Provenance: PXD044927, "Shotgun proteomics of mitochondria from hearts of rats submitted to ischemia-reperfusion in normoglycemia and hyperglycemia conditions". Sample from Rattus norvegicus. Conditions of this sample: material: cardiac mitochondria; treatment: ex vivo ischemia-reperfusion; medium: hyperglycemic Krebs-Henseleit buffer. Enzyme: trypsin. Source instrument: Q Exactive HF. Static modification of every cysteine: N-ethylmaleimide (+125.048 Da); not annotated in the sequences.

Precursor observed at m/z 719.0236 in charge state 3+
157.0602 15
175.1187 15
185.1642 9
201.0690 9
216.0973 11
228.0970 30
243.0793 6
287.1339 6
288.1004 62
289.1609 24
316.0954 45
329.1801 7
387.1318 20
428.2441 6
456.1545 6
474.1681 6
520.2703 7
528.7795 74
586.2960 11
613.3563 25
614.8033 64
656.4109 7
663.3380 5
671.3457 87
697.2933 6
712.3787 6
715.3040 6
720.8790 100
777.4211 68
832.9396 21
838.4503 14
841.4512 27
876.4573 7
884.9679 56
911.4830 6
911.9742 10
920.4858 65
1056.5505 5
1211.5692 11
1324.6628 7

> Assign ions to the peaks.
720.8790  y(13) 2+
671.3457  y(12) 2+
528.7795  y(9) 2+
777.4211  y(14) 2+
920.4858  y(17) 2+
614.8033  y(11) 2+
288.1004  a(2)
884.9679  y(16) 2+
316.0954  b(2)
841.4512  y(15) 2+
289.1609  y(2)
832.9396  y(15)-NH3 2+
387.1318  b(3)
175.1187  y(1)
838.4503  y(7)-NH3
586.2960  y(10) 2+
1211.5692  y(11)-NH3
216.0973  internal-SQ
911.9742  y(17)-NH3 2+
520.2703  y(9)-NH3 2+
876.4573  y(16)-NH3 2+
1324.6628  y(12)-NH3
329.1801  internal-SQL
911.4830  y(17)-H2O 2+
715.3040  b(6)
287.1339  internal-ASQ
428.2441  y(7) 2+
474.1681  b(4)
456.1545  b(4)-H2O
697.2933  b(6)-H2O
1056.5505  y(9)

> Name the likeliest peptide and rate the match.
SCASQLVLGDNSPALRENR
Confidence in the match: confident

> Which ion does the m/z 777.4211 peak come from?
Peak m/z 777.4211 -> y(14) 2+: the last 14 residues (LVLGDNSPALRENR), charge 2+.

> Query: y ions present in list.
y1, y2, y7, y9, y10, y11, y12, y13, y14, y15, y16 and y17.

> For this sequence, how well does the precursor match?
The deviation from the calculated m/z of 719.0235 is +0.1 ppm.